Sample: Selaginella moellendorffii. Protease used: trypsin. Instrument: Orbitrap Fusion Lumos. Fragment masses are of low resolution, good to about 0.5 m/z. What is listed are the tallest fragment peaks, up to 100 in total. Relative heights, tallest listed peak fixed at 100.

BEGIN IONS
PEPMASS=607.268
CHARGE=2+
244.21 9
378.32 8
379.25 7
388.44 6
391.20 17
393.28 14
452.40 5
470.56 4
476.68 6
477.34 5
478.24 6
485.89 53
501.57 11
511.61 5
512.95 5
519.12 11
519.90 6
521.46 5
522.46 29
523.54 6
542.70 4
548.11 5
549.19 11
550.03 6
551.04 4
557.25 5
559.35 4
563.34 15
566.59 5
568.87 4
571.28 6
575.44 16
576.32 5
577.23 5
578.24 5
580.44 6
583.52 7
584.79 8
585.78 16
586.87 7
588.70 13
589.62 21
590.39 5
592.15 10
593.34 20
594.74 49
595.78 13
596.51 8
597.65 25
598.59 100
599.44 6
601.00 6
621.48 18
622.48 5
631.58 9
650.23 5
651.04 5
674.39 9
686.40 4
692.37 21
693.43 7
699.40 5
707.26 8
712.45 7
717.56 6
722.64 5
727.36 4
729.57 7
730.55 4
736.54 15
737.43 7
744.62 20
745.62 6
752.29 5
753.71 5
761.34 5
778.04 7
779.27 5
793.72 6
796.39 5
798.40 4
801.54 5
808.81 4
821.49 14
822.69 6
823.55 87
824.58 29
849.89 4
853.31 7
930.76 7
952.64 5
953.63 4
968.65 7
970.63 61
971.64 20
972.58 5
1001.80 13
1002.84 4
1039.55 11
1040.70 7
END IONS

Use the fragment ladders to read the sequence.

The precursor has m/z 607.268 and charge 2+, which gives a neutral mass of 1212.521 Da.

y series from the C-terminal end, starting value H2O + H+ (19.018):
y 393.28: +374.26 = a gap, left open
y 522.46: +129.18 = E
y 621.48: +99.02 = V
y 736.54: +115.06 = D
y 823.55: +87.01 = S
y 970.63: +147.08 = perhaps F, or M(+15.99)
Step from the final y ion to the whole peptide (MH+): 242.90 = a gap (could be D + K/Q, or E + N, or G + W, or R + S, in either order)

The b-ion series, read from the N-terminus, with a start of 1.007 (one proton):
b2 244.21: +243.20 = a gap (could be D + K/Q, or E + N, or G + W, or R + S, in either order)
b3 391.20: +146.99 = perhaps F, or M(+15.99)
b4 478.24: +87.04 = S
b5 593.34: +115.10 = D
b6 692.37: +99.03 = V
b7 821.49: +129.12 = E
b9 1039.55: +218.06 = a gap (could be A + F, or A + M(+15.99), or C + D, or M + S, in either order)
Taking water and the last b ion from MH+ leaves 155.97 = R

So far the sequence reads <243.20><146.99>SDVE<218.06>R, with masses in place of the unread parts.

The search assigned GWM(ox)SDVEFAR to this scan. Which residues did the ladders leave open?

The gap of 243.20 is GW, calculated 243.101.
The gap of 146.99 is M(ox), calculated 147.035.
The gap of 218.06 is FA, calculated 218.106.
Calculated mass 1212.523 Da; observed 1212.521 Da.

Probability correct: 99%
Ions assigned: 393.28 y3, 522.46 y4, 621.48 y5, 736.54 y6, 823.55 y7, 970.63 y8, 485.89 y8(2+), 244.21 b2, 391.20 b3, 478.24 b4, 593.34 b5, 692.37 b6, 821.49 b7, 1039.55 b9, 952.64 y8-H2O, 674.39 b6-H2O, 598.59 p-H2O(2+), 523.54 y4 M+1, 622.48 y5 M+1, 693.43 b6 M+1, 737.43 y6 M+1, 824.58 y7 M+1, 971.64 y8 M+1, 1040.70 b9 M+1